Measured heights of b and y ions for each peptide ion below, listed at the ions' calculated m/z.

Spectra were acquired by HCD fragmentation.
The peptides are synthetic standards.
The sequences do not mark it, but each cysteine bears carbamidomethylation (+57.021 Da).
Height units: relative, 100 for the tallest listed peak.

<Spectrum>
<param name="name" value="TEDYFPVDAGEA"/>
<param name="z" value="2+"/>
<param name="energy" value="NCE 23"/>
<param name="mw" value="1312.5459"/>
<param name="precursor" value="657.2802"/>
<mz>231.098 346.124 347.156 462.183 509.188 656.256 658.304 805.373 852.377 967.404 1038.442 1095.463</mz>
<RelativeIntensity>10 16 5 10 19 49 100 7 13 6 5 13</RelativeIntensity>
<assignment>"b2" "b3" "y4" "y5" "b4" "b5" "y7" "y8" "b7" "b8" "b9" "b10"</assignment>
</Spectrum>

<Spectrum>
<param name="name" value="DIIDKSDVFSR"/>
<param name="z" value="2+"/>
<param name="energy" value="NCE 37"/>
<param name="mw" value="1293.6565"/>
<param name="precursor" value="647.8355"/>
<mz>175.119 229.118 262.151 312.161 342.202 409.219 419.725 477.238 508.288 533.780 623.315 710.347 787.383 838.442 953.469 1066.553</mz>
<RelativeIntensity>22 54 8 5 3 14 14 5 66 5 26 85 3 70 100 44</RelativeIntensity>
<assignment>"y1" "b2" "y2" "y5^2" "b3" "y3" "y7^2" "y8^2" "y4" "y9^2" "y5" "y6" "b7" "y7" "y8" "y9"</assignment>
</Spectrum>

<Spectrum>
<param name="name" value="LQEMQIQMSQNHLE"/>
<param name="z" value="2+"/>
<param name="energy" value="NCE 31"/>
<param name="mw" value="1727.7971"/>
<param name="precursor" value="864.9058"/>
<mz>242.150 371.193 398.203 502.233 512.246 630.292 640.305 727.337 743.376 858.377 871.434 986.436 1002.475 1099.520 1227.579 1358.619 1487.662</mz>
<RelativeIntensity>100 62 21 25 20 36 11 58 17 53 7 49 3 57 27 35 33</RelativeIntensity>
<assignment>"b2" "b3" "y3" "b4" "y4" "b5" "y5" "y6" "b6" "y7" "b7" "y8" "b8" "y9" "y10" "y11" "y12"</assignment>
</Spectrum>

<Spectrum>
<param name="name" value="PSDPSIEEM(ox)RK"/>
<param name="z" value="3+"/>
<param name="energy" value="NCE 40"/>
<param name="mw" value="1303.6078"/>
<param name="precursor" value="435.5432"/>
<mz>147.113 185.092 225.628 290.150 300.119 303.214 354.671 397.172 411.213 450.249 454.729 484.204 503.255 579.292 597.288 708.334 821.419 908.451 1005.503</mz>
<RelativeIntensity>10 61 5 3 100 7 3 10 3 13 10 37 42 27 3 41 14 22 5</RelativeIntensity>
<assignment>"y1" "b2" "y3^2" "y4^2" "b3" "y2" "y5^2" "b4" "y6^2" "y3" "y7^2" "b5" "y8^2" "y4" "b6" "y5" "y6" "y7" "y8"</assignment>
</Spectrum>

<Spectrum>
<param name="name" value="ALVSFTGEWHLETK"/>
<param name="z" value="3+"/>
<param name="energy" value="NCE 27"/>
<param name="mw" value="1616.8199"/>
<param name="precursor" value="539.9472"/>
<mz>147.113 185.128 248.160 284.197 314.177 371.229 377.203 407.216 490.287 500.248 550.772 624.306 627.346 667.822 717.357 773.899 813.425 942.468 999.489 1100.537 1247.605 1334.638</mz>
<RelativeIntensity>5 54 18 8 1 2 6 1 8 10 31 39 9 100 89 1 11 5 21 18 4 2</RelativeIntensity>
<assignment>"y1" "b2" "y2" "b3" "y5^2" "b4" "y3" "y6^2" "y4" "y8^2" "y9^2" "y10^2" "y5" "y11^2" "y12^2" "y13^2" "y6" "y7" "y8" "y9" "y10" "y11"</assignment>
</Spectrum>

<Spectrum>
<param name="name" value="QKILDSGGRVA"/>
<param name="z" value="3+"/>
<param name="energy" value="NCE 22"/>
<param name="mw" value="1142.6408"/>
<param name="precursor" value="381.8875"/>
<mz>230.137 257.161 273.653 299.682 331.167 343.198 345.224 402.246 459.267 483.329 508.298 546.299 598.356 661.326 774.410</mz>
<RelativeIntensity>12 2 31 8 3 5 7 45 100 5 11 69 6 28 6</RelativeIntensity>
<assignment>"y5^2" "b2" "y6^2" "b5^2" "y7^2" "b6^2" "y3" "y4" "y5" "b4" "y10^2" "y6" "b5" "y7" "y8"</assignment>
</Spectrum>

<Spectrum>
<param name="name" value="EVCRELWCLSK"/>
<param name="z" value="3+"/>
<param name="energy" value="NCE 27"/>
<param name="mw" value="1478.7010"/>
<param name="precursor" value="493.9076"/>
<mz>147.113 174.118 229.118 234.145 254.133 337.650 347.173 347.229 403.715 507.260 545.250 546.287 626.302 667.305 674.293 675.836 693.339 787.377 806.423 935.466 973.456</mz>
<RelativeIntensity>9 1 4 22 5 1 9 20 1 70 1 27 85 1 3 11 100 4 7 2 1</RelativeIntensity>
<assignment>"y1" "y3^2" "b2" "y2" "y4^2" "b5^2" "y5^2" "y3" "y6^2" "y4" "b4" "y8^2" "y9^2" "b10^2" "b5" "y10^2" "y5" "b6" "y6" "y7" "b7"</assignment>
</Spectrum>

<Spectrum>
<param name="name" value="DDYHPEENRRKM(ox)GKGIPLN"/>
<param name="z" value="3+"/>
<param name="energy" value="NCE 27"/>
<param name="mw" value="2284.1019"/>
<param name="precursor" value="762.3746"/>
<mz>133.061 246.145 343.198 531.183 700.401 720.834 764.922 877.970 886.321 886.910 915.421 946.500 971.963 1020.489 1077.031</mz>
<RelativeIntensity>15 6 72 23 6 3 4 36 5 5 5 4 100 4 12</RelativeIntensity>
<assignment>"y1" "y2" "y3" "b4" "y12^2" "b11^2" "y13^2" "y15^2" "b7" "b14^2" "b15^2" "y16^2" "b16^2" "b17^2" "b18^2"</assignment>
</Spectrum>

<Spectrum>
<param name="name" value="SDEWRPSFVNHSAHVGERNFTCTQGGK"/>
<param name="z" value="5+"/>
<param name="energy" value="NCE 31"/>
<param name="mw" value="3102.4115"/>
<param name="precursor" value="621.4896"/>
<mz>131.081 147.113 203.066 204.134 261.156 332.109 389.214 490.262 530.920 629.296 649.301 650.293 667.310 677.812 678.310 700.333 727.346 751.340 795.876 810.717 831.394 874.910 875.408 943.440 1000.461 1005.442</mz>
<RelativeIntensity>29 55 100 18 34 19 9 14 10 46 13 25 44 62 60 21 58 36 45 29 60 62 82 21 23 17</RelativeIntensity>
<assignment>"y3^2" "y1" "b2" "y2" "y3" "b3" "y4" "y5" "y14^3" "y17^3" "y11^2" "y6" "y18^3" "y12^2" "b11^2" "y19^3" "y13^2" "y7" "y14^2" "y22^3" "y15^2" "y16^2" "b15^2" "y17^2" "y18^2" "b8"</assignment>
</Spectrum>

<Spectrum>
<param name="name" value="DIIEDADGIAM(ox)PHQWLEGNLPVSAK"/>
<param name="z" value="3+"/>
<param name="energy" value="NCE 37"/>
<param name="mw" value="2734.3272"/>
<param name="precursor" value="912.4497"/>
<mz>147.113 218.150 229.118 305.182 342.202 404.250 471.245 501.303 614.387 657.309 728.430 739.891 785.452 788.418 897.454 914.494 942.441 982.507 1027.578 1040.020 1075.539 1166.549 1197.573 1213.658 1341.716 1478.775 1575.828</mz>
<RelativeIntensity>18 14 100 56 28 5 5 92 9 2 2 8 15 12 4 12 2 2 11 1 15 2 2 15 6 2 8</RelativeIntensity>
<assignment>"y1" "y2" "b2" "y3" "b3" "y4" "b4" "y5" "y6" "b6" "y7" "y13^2" "y8" "y14^2" "y16^2" "y9" "b9" "y18^2" "y10" "y19^2" "y20^2" "b21^2" "y22^2" "y11" "y12" "y13" "y14"</assignment>
</Spectrum>